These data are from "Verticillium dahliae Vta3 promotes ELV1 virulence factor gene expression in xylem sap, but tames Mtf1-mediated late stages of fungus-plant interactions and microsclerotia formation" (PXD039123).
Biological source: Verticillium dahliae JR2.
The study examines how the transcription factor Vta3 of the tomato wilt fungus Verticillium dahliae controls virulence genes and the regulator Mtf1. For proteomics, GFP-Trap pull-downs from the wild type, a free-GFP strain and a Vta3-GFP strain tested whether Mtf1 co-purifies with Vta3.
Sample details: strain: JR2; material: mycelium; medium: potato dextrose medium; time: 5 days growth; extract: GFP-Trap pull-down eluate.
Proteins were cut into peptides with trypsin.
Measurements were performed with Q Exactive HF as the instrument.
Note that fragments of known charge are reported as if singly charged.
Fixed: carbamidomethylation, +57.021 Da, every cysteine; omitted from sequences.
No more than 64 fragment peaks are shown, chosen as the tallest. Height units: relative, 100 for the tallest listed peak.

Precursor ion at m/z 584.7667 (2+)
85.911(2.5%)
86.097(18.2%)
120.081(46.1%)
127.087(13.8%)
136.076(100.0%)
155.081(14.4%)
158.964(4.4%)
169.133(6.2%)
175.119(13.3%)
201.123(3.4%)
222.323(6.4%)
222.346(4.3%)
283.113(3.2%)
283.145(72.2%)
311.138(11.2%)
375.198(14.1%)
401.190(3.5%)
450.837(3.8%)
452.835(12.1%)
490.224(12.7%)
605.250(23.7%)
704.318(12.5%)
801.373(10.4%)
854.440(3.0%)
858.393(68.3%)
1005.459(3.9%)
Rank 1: YFGPVDDAER
Certainty: almost certain, 99%
Modifications: none | Molecular formula: C52H73N13O18 | Calculated mass: 1167.5197 Da | Precursor mass error: -0.7 ppm | Matched intensity: 86% | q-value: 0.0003 | Precursor neutral mass: 1167.519 Da
Peak identities: 136.076 is imm Y, 283.145 is a2, 858.393 is y8, 120.081 is imm F, 605.250 is y5, 155.081 is int. GP, 375.198 is y3, 127.087 is int. GP-CO, 175.119 is y1, 490.224 is y4, 704.318 is y6, 311.138 is b2, 801.373 is y7, 1005.459 is y9, 401.190 is y7++